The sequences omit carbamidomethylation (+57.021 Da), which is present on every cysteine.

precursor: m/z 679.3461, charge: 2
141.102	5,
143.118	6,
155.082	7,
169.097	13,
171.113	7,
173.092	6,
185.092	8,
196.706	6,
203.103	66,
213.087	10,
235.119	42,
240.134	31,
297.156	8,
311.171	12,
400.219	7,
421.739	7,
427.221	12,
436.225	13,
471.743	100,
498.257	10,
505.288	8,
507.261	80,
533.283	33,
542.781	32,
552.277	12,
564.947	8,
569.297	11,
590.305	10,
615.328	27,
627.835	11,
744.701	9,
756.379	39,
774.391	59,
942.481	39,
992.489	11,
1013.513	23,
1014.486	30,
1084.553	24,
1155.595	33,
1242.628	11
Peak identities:
m/z 203.103: y2 +SP
m/z 235.119: b2 +HP
m/z 533.283: b6
m/z 590.305: b7 +G
m/z 774.391: b9 +PS
m/z 436.225: b10²⁺ +P
m/z 942.481: b11 +A
m/z 471.743: b11²⁺
m/z 1013.513: b12 +A
m/z 507.261: b12²⁺
m/z 1084.553: b13 +A
m/z 542.781: b13²⁺
m/z 1155.595: b14 +A
m/z 1242.628: b15 +S
m/z 185.092: y2-H2O
m/z 756.379: b9-H2O
m/z 427.221: b10-H2O²⁺
m/z 498.257: b12-H2O²⁺
m/z 569.297: b14-H2O²⁺
m/z 505.288: a6
m/z 141.102: internal PA-CO
m/z 143.118: internal AV-CO
m/z 155.082: internal PG
m/z 169.097: internal PA
m/z 171.113: internal AV
m/z 240.134: internal PAA
m/z 297.156: internal PGAA
m/z 311.171: internal PAAA
Putative peptide: HPGAAVGPSPAAAASP (99%)
Molecular formula: C59H92N18O19
Theoretical neutral mass: 1356.6786 Da
Matched intensity: 84%
Protein match: Zinc finger protein ZPR1 (Zpr1, Q62384)
Protein positions: 11-26
Taxon: Mus musculus
Order not fixed by the main ion series: H1-P2, G3-V6, P8-S9

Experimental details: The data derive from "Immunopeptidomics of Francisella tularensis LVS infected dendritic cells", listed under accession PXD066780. The experiment did not involve protease digestion of the sample. The peptides were measured on Q Exactive.